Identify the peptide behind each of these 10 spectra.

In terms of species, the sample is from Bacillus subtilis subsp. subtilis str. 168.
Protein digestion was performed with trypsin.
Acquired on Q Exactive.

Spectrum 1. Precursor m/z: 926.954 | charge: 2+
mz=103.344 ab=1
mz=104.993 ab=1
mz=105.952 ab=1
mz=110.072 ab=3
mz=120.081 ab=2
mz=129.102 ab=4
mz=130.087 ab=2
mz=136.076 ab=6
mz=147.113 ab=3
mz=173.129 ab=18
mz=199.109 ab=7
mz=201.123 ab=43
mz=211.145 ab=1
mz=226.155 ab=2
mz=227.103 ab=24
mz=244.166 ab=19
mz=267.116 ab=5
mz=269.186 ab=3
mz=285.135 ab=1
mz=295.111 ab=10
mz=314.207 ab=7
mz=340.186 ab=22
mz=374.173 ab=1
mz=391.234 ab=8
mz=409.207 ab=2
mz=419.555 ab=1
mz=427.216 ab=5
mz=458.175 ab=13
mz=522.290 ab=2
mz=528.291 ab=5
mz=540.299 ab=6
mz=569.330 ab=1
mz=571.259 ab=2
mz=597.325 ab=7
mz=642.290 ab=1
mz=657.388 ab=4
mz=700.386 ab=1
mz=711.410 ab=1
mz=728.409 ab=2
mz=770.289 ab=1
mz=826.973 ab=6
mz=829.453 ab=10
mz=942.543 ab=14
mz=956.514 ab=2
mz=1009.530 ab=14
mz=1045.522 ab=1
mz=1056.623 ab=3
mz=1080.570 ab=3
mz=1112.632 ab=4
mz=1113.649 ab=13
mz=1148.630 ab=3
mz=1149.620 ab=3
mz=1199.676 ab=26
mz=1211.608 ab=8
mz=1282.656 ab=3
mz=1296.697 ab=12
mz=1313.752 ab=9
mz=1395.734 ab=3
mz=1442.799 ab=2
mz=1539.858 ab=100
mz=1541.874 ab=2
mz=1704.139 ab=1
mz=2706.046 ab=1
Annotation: 147.113 = y(1) +K | 1009.530 = y(9) | 1080.570 = y(10) +A | 1211.608 = y(11) +M | 1282.656 = y(12) +A | 1395.734 = y(13) +L | 295.111 = b(2) +M(ox)F | 458.175 = b(3) +Y | 571.259 = b(4) +L | 642.290 = b(5) +A | 129.102 = y(1)-H2O | 130.087 = y(1)-NH3 | 201.123 = y(2)-NH3 | 314.207 = y(3)-NH3 | 267.116 = a(2) | 374.173 = int(PEF) | 120.081 = Imm-F | 136.076 = Imm-Y
Possible peptides: {"M(ox)FYLAMAPEFFGTIAK": 0.90}
Chemical formula: C89H129N17O22S2 | Share of listed intensity explained: 26% | From protein: Glucose-6-phosphate 1-dehydrogenase (zwf, P54547) | Observed mass: 1851.893 Da | Stretches of unproven order: M1-F2, P8-A15

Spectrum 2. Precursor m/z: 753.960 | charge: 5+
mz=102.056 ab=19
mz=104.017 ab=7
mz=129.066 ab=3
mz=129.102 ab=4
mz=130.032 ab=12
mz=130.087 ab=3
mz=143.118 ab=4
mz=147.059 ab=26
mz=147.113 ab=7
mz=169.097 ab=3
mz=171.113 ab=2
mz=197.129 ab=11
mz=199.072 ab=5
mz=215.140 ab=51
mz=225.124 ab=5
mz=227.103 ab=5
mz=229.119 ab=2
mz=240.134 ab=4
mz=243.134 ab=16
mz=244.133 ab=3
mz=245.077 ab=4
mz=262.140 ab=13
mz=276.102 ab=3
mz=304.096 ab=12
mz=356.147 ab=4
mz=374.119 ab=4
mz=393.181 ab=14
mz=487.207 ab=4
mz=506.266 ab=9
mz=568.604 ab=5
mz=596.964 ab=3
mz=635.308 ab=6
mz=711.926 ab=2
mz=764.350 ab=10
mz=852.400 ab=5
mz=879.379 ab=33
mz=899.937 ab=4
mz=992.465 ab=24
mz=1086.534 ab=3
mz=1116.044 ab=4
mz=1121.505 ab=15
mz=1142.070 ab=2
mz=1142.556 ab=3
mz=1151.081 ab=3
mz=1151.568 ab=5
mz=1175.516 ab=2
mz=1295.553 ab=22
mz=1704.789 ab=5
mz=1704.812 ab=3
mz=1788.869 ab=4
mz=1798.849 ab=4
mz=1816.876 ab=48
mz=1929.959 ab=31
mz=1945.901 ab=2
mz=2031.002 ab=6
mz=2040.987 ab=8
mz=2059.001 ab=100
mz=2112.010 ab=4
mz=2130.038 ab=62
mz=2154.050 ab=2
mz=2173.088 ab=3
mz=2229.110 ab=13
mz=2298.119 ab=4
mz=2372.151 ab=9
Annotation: 147.113 = y(1) +K | 262.140 = y(2) +D | 393.181 = y(3) +M | 506.266 = y(4) +L | 635.308 = y(5) +E | 764.350 = y(6) +E | 879.379 = y(7) +D | 992.465 = y(8) +L | 1121.505 = y(9) +E | 1295.553 = y(10) +C[+71.0371] | 243.134 = b(2) +EI | 1945.901 = b(16) | 2059.001 = b(17) +L | 2372.151 = b(20) +IEA | 129.102 = y(1)-H2O | 130.087 = y(1)-NH3 | 1704.789 = y(28)-H2O++ | 225.124 = b(2)-H2O | 2040.987 = b(17)-H2O | 1142.070 = b(19)-H2O++ | 1142.556 = b(19)-NH3++ | 102.056 = a(1) | 215.140 = a(2) | 2031.002 = a(17) | 143.118 = int(AV-CO) | 171.113 = int(AV) | 227.103 = int(PE) | 229.119 = int(LD) | 245.077 = int(DE) | 276.102 = int(C[+71.0371]E-CO) | 304.096 = int(C[+71.0371]E) | 356.147 = int(PEE) | 374.119 = int(DEE) | 487.207 = int(ELDE)
Possible peptides: {"EIPEEYKEQAEELRNSLIEAVC[+71.0371]ELDEELMDK": 0.90}
From protein: Elongation factor G (fusA, P80868) | Observed mass: 3764.764 Da

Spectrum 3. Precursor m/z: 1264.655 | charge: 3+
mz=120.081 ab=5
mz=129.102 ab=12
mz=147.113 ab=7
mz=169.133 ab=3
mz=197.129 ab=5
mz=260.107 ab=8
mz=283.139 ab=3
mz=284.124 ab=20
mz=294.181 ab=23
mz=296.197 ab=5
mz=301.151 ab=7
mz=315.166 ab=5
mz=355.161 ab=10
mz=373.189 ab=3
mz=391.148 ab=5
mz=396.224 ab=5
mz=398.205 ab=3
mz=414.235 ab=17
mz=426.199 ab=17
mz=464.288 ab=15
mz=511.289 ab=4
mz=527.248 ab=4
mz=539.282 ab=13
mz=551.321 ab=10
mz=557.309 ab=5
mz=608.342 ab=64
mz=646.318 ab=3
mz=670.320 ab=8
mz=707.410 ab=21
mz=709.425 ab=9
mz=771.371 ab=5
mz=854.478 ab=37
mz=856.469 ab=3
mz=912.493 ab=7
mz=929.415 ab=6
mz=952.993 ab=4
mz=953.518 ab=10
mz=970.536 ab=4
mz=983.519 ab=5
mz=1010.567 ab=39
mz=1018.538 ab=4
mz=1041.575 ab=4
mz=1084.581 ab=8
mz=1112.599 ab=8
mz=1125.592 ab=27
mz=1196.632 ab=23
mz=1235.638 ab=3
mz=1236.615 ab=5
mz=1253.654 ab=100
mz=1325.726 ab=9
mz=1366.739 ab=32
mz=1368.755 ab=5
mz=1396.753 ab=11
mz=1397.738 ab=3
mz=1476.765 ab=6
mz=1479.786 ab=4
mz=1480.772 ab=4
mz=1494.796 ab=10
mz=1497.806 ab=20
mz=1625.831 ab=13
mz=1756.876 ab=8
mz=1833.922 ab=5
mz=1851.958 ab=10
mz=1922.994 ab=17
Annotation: 147.113 = y(1) +K | 294.181 = y(2) +F | 464.288 = y(4) +GI | 551.321 = y(5) +S | 608.342 = y(6) +G | 707.410 = y(7) +V | 854.478 = y(8) +F | 1010.567 = y(10) +GV | 1125.592 = y(11) +D | 1196.632 = y(12) +A | 1253.654 = y(13) +G | 1366.739 = y(14) +L | 1494.796 = y(15) +Q | 1625.831 = y(16) +M | 1756.876 = y(17) +M | 301.151 = b(3) +DGK | 414.235 = b(4) +L | 511.289 = b(5) +P | 709.425 = b(7) +VV | 970.536 = b(9) +NF | 1041.575 = b(10) +A | 1325.726 = b(14) | 1396.753 = b(15) +A | 1497.806 = b(16) +T | 1851.958 = b(20) | 1922.994 = b(21) +A | 1018.538 = b(22)++ +L | 129.102 = y(1)-H2O | 1235.638 = y(13)-H2O | 283.139 = b(3)-H2O | 284.124 = b(3)-NH3 | 396.224 = b(4)-H2O | 953.518 = b(9)-NH3 | 1479.786 = b(16)-H2O | 1480.772 = b(16)-NH3 | 952.993 = b(21)-H2O++ | 169.133 = int(PV-CO) | 197.129 = int(PV) | 260.107 = int(MQ) | 296.197 = int(PVV) | 315.166 = int(GSGI) | 355.161 = int(PADA) | 373.189 = int(MQL) | 391.148 = int(MMQ) | 426.199 = int(PADAA) | 539.282 = int(PADAAL) | 557.309 = int(PVVNF) | 120.081 = Imm-F
Possible peptides: {"DGKLPVVNFAAGGVATPADAALMMQLGADGVFVGSGIFK": 0.99}
Chemical formula: C171H271N43O50S2 | Share of listed intensity explained: 89% | From protein: Pyridoxal 5'-phosphate synthase subunit PdxS (pdxS, P37527) | Observed mass: 3790.943 Da | Stretches of unproven order: D1-K3, N8-F9, A11-V14, P17-A20, G30-V31, G36-I37

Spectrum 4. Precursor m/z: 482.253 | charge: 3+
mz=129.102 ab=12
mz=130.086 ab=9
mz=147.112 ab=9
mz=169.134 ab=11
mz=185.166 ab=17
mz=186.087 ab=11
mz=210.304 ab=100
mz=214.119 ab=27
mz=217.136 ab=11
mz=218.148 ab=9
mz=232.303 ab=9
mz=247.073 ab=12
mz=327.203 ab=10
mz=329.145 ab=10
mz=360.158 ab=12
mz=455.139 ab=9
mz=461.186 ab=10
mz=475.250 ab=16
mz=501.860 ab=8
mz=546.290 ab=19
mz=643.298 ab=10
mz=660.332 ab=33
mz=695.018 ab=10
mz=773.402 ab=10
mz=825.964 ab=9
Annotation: 147.112 = y(1) +K | 218.148 = y(2) +A | 475.250 = y(4) +EQ | 546.290 = y(5) +A | 660.332 = y(6) +N | 773.402 = y(7) +I | 214.119 = b(3) +GGV | 327.203 = b(4) +I | 129.102 = y(1)-H2O | 130.086 = y(1)-NH3 | 643.298 = y(6)-NH3 | 329.145 = int(AEQ) | 360.158 = int(IMD)
Possible peptides: {"GGVIMDVINAEQAK": 0.99}
Chemical formula: C61H105N17O21S | Share of listed intensity explained: 46% | From protein: Pyridoxal 5'-phosphate synthase subunit PdxS (pdxS, P37527) | Observed mass: 1443.737 Da | Stretches of unproven order: G1-V3, M5-V7, E11-Q12

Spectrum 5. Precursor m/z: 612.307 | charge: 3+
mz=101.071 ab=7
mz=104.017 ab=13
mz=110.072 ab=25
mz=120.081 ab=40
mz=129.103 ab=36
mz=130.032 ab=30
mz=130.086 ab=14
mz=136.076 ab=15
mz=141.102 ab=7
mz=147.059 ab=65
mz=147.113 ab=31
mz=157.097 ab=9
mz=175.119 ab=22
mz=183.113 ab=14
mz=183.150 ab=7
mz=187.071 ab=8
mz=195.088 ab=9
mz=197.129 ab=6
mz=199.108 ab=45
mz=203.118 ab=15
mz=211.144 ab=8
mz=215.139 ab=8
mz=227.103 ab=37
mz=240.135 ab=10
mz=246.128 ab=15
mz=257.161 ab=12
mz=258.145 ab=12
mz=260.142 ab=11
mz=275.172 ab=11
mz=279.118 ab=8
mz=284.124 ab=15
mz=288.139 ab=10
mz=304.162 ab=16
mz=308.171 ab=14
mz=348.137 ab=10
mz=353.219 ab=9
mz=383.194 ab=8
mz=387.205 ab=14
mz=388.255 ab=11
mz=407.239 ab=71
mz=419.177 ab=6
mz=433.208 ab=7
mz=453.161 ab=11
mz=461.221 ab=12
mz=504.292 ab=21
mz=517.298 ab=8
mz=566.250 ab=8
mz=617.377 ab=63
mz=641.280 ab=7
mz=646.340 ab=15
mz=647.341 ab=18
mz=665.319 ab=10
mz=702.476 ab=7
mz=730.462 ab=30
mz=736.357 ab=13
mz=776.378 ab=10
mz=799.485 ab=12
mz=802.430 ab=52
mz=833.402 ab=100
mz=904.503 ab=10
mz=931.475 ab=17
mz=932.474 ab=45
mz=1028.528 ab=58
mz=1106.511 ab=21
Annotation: 147.113 = y(1) +K | 275.172 = y(2) +Q | 388.255 = y(3) +L | 517.298 = y(4) +E | 646.340 = y(5) +E | 802.430 = y(7) +GV | 931.475 = y(8) +E | 1028.528 = y(9) +P | 279.118 = b(2) +FM | 453.161 = b(3) +C[+71.0371] | 566.250 = b(4) +L | 665.319 = b(5) +V | 736.357 = b(6) +A | 129.103 = y(1)-H2O | 130.086 = y(1)-NH3 | 257.161 = y(2)-H2O | 258.145 = y(2)-NH3 | 240.135 = int(AAP) | 284.124 = int(PEG) | 383.194 = int(PEGV) | 387.205 = int(C[+71.0371]LV) | 419.177 = int(MC[+71.0371]L) | 641.280 = int(PEGVEE) | 101.071 = Imm-Q | 120.081 = Imm-F
Possible peptides: {"FMC[+71.0371]LVAAPEGVEELQK": 0.90}
From protein: Uracil phosphoribosyltransferase (upp, P39149) | Observed mass: 1833.899 Da

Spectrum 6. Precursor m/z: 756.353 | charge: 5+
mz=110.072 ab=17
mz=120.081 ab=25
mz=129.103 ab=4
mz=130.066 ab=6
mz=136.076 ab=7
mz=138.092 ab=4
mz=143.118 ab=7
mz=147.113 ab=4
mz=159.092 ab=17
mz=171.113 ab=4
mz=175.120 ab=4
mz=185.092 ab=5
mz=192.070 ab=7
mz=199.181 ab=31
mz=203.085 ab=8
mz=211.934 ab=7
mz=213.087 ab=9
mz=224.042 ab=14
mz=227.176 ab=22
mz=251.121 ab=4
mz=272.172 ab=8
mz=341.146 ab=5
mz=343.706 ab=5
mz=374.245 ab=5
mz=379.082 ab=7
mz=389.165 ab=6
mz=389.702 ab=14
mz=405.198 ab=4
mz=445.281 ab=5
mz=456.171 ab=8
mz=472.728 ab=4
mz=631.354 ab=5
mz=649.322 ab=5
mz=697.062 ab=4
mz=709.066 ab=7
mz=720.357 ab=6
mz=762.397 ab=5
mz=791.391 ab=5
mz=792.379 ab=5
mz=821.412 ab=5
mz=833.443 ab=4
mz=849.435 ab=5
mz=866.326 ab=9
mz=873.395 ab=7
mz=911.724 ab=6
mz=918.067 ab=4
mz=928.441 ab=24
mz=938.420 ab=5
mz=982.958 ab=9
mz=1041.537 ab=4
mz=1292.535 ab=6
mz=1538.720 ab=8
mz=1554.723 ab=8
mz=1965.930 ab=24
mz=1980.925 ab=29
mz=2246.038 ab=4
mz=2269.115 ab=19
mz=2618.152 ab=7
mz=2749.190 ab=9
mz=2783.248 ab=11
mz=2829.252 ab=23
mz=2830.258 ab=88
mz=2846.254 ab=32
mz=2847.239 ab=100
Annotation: 175.120 = y(1) +R | 272.172 = y(2) +P | 791.391 = y(6) | 928.441 = y(7) +H | 1041.537 = y(8) +I | 1538.720 = y(11) +C[+71.0371]HW | 982.958 = y(15)++ | 2246.038 = y(18) +GSH | 792.379 = y(19)+++ +E | 2618.152 = y(21) +QD | 873.395 = y(21)+++ | 911.724 = y(22)+++ +D | 2830.258 = y(23) +P | 227.176 = b(2) +IL | 374.245 = b(3) +F | 445.281 = b(4) +A | 631.354 = b(5) +W | 849.435 = b(7) +M[+15.9949]A | 199.181 = a(2) | 143.118 = int(AV-CO) | 171.113 = int(AV) | 185.092 = int(PD-CO) | 213.087 = int(PD) | 341.146 = int(PDQ) | 456.171 = int(PDQD) | 110.072 = Imm-H | 120.081 = Imm-F | 159.092 = Imm-W
Possible peptides: {"ILFAWM[+15.9949]AVPDQDEGSHPTIDC[+71.0371]HWIHC[+71.0371]MTLPR": 0.90}
From protein: Sucrose-6-phosphate hydrolase (sacA, P07819) | Observed mass: 3776.729 Da

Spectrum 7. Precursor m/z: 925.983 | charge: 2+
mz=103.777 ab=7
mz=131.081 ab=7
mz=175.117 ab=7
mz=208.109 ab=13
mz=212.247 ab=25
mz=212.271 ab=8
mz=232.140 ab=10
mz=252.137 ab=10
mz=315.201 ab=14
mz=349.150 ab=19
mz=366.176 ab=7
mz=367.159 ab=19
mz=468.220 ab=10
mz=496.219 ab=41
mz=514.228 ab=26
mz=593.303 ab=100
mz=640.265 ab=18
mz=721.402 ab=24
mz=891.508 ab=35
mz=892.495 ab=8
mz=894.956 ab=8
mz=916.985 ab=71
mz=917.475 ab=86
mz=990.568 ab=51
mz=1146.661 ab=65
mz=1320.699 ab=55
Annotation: 175.117 = y(1) +R | 232.140 = y(2) +G | 593.303 = y(5) +PTY | 721.402 = y(6) +K | 891.508 = y(8) +GL | 990.568 = y(9) +V | 1146.661 = y(11) +GV | 1320.699 = y(12) +C[+71.0371] | 208.109 = b(2)-H2O | 366.176 = b(4)-H2O | 367.159 = b(4)-NH3 | 514.228 = b(5)-NH3 | 916.985 = parent-H2O++ | 917.475 = parent-NH3++
Possible peptides: {"QPASFC[+71.0371]GVVGLKPTYGR": 0.90}
From protein: Glutamyl-tRNA(Gln) amidotransferase subunit A (gatA, O06491) | Observed mass: 1849.951 Da

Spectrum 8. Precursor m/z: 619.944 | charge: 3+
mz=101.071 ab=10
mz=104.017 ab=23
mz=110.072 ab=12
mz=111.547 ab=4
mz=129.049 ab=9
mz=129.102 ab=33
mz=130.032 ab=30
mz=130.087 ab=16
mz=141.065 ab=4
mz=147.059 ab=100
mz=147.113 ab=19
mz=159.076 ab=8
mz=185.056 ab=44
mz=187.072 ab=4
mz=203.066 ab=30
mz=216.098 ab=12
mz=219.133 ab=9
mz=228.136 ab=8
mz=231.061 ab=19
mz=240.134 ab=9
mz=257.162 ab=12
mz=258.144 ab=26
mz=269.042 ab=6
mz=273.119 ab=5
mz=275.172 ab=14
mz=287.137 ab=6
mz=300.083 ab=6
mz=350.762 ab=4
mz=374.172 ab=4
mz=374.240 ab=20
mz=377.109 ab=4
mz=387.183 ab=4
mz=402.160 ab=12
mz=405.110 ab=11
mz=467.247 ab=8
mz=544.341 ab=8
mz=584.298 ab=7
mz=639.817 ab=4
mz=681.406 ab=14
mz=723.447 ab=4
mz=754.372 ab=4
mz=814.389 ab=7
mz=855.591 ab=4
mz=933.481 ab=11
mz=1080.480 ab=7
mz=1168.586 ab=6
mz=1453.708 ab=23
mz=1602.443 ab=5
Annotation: 147.113 = y(1) +K | 275.172 = y(2) +Q | 374.240 = y(3) +V | 544.341 = y(5) +GI | 681.406 = y(6) +H | 933.481 = y(8) +HD | 467.247 = y(8)++ | 584.298 = y(10)++ +AY | 1453.708 = y(13) +GTQ | 814.389 = y(14)++ +C[+71.0371] | 231.061 = b(2) +DD | 405.110 = b(3) +C[+71.0371] | 129.102 = y(1)-H2O | 130.087 = y(1)-NH3 | 257.162 = y(2)-H2O | 258.144 = y(2)-NH3 | 639.817 = y(11)-NH3++ | 203.066 = a(2) | 377.109 = a(3) | 287.137 = int(GTQ) | 101.071 = Imm-Q | 110.072 = Imm-H
Possible peptides: {"DDC[+71.0371]GTQAYHDHGIVQK": 0.90}
From protein: Delta-aminolevulinic acid dehydratase (hemB, P30950) | Observed mass: 1856.810 Da

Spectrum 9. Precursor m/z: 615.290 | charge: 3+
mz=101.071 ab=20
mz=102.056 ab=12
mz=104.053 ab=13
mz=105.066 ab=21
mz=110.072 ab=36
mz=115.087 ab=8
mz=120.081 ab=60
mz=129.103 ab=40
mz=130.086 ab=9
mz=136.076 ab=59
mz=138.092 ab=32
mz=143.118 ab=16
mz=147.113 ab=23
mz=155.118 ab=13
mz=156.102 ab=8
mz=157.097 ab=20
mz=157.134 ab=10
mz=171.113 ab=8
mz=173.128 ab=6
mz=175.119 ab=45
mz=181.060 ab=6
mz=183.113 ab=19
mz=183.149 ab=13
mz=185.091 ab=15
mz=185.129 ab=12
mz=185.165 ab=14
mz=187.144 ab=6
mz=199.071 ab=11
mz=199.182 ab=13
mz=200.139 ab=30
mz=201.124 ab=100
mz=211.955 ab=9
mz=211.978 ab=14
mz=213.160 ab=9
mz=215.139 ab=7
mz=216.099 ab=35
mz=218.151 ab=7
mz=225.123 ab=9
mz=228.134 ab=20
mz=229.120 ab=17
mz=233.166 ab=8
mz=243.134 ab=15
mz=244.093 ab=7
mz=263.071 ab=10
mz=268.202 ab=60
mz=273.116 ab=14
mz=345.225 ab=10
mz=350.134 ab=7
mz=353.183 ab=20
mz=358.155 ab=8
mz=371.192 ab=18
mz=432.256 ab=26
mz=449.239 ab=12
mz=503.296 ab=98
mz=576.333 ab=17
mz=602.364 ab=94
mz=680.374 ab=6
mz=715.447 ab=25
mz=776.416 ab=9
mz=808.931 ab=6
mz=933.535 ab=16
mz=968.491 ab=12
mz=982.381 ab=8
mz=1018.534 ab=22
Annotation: 175.119 = y(1) +R | 345.225 = y(3) +GL | 432.256 = y(4) +S | 503.296 = y(5) +A | 602.364 = y(6) +V | 715.447 = y(7) +I | 216.099 = b(2) +SQ | 273.116 = b(3) +G | 982.381 = b(10) | 199.071 = b(2)-NH3 | 244.093 = int(GAD) | 350.134 = int(SFD) | 101.071 = Imm-Q | 104.053 = Imm-M | 120.081 = Imm-F
Possible peptides: {"SQGADSSSFDM(ox)IVASGLR": 0.99}
Chemical formula: C75H122N22O30S | Share of listed intensity explained: 35% | From protein: Uncharacterized peptidase YqhT (yqhT, P54518) | Observed mass: 1842.848 Da | Stretches of unproven order: S1-Q2, A4-D10, G16-L17

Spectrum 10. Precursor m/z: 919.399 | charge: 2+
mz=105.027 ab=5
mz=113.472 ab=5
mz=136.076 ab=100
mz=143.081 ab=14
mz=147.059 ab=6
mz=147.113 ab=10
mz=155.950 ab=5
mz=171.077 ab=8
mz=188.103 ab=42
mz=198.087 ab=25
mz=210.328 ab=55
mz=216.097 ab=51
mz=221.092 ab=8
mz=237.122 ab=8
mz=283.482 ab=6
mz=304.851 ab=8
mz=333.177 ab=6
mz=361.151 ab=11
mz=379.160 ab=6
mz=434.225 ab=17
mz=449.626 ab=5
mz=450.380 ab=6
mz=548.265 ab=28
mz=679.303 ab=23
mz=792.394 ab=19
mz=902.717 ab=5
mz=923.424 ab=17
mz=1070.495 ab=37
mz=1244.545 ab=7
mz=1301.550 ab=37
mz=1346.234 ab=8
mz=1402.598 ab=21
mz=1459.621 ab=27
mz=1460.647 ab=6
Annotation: 147.113 = y(1) +K | 333.177 = y(3) +GE | 434.225 = y(4) +T | 548.265 = y(5) +N | 679.303 = y(6) +M | 792.394 = y(7) +L | 923.424 = y(8) +M | 1070.495 = y(9) +F | 1244.545 = y(10) +C[+71.0371] | 1301.550 = y(11) +G | 1402.598 = y(12) +T | 1459.621 = y(13) +G | 216.097 = b(2) +NT | 379.160 = b(3) +Y | 198.087 = b(2)-H2O | 361.151 = b(3)-H2O | 188.103 = a(2) | 221.092 = int(YG) | 136.076 = Imm-Y
Possible peptides: {"NTYGTGC[+71.0371]FMLMNTGEK": 0.90}
From protein: Glycerol kinase (glpK, P18157) | Observed mass: 1836.783 Da